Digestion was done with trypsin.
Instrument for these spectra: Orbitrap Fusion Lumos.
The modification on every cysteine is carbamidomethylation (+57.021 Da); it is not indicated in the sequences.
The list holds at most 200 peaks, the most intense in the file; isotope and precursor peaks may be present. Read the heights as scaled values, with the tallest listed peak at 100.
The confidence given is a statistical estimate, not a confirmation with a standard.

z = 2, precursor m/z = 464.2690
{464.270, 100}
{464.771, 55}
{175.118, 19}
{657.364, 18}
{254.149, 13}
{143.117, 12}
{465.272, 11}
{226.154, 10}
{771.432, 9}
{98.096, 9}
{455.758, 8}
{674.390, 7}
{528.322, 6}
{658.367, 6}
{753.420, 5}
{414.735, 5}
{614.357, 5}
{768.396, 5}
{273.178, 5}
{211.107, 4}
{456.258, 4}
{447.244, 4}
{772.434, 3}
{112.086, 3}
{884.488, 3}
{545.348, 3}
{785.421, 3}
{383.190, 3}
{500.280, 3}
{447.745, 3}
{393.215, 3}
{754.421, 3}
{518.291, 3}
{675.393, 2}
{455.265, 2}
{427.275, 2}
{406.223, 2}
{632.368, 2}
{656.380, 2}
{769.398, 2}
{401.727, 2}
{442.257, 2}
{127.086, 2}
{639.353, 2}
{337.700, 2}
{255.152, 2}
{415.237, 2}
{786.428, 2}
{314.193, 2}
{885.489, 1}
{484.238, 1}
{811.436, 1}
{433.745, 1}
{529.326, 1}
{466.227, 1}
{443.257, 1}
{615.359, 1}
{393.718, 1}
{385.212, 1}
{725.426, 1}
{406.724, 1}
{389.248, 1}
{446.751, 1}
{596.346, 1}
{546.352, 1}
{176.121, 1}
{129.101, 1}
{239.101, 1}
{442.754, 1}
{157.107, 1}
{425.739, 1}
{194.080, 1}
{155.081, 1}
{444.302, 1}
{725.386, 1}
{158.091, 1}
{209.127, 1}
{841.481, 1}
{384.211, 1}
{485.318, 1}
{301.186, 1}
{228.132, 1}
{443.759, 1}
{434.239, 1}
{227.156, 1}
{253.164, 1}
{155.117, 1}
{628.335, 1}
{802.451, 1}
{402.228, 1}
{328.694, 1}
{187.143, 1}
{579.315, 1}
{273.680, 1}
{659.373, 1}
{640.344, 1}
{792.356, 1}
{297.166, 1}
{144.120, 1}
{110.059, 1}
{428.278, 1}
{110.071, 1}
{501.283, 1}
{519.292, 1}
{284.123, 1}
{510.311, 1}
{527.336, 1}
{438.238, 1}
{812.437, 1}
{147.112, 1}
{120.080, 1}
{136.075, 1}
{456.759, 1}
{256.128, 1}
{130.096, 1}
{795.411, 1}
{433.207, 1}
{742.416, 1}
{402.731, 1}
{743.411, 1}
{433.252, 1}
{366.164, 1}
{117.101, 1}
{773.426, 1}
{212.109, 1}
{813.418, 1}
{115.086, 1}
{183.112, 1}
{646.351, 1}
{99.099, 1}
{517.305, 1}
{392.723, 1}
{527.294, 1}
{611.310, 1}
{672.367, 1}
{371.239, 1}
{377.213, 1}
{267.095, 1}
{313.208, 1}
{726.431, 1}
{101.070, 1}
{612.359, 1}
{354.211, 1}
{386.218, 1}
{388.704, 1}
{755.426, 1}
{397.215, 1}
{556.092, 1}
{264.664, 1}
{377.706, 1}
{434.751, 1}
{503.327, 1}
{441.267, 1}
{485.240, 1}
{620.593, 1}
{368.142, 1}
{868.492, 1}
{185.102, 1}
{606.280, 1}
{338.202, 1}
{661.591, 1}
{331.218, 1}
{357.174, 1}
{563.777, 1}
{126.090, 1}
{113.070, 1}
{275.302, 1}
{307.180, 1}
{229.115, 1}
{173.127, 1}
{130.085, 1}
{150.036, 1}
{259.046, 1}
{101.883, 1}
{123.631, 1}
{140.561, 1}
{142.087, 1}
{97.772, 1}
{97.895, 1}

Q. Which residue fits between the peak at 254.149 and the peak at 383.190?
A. Observed difference: 129.041. Matching residue: glutamate (E). Residue mass: 129.043.

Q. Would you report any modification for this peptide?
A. Yes. Mods: an acetaldehyde adduct on the N-terminus.

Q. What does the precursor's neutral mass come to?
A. The value is 926.523 Da, the product of (m/z − 1.00728) and 2.

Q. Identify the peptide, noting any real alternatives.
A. [Delta:H(2)C(2)]-VQETLRR, 85%

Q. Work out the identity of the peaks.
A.
464.270	precursor(2+)
464.771	precursor(2+) iso1
175.118	y1
657.364	y5-17
254.149	b2
465.272	precursor(2+) iso2
226.154	a2
98.096	a1
455.758	precursor-17(2+)
674.390	y5
528.322	y4-17
658.367	y5-17 iso1
753.420	b6
273.178	y4(2+)
456.258	precursor-17(2+) iso1
112.086	immonium R-17
545.348	y4
785.421	y6-17
383.190	b3
500.280	int(ETLR)
393.215	y6-17(2+)
754.421	b6 iso1
675.393	y5 iso1
455.265	precursor-18(2+)
427.275	y3-17
656.380	y5-18
401.727	y6(2+)
337.700	y5(2+)
255.152	b2 iso1
786.428	y6-17 iso1
314.193	y2-17
484.238	b4
529.326	y4-17 iso1
466.227	b4-18
393.718	y6-17(2+) iso1
725.426	a6
546.352	y4 iso1
176.121	y1 iso1
157.107	y1-18
444.302	y3
158.091	y1-17
227.156	a2 iso1
802.451	y6
402.228	y6(2+) iso1
328.694	y5-18(2+)
579.315	b5-18
273.680	y4(2+) iso1
659.373	y5-17 iso2
428.278	y3-17 iso1
501.283	int(ETLR) iso1
527.336	y4-18
456.759	precursor-17(2+) iso2
402.731	y6(2+) iso2
366.164	b3-17
99.099	a1 iso1
392.723	y6-18(2+)
371.239	int(TLR)
377.213	b6(2+)
313.208	y2-18
726.431	a6 iso1
101.070	immonium Q
755.426	b6 iso2
264.664	y4-17(2+)
485.240	b4 iso1
338.202	y5(2+) iso1
331.218	y2
126.090	b1

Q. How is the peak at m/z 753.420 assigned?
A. m/z 753.420 = b6; the first 6 residues (VQETLR), charge 1+.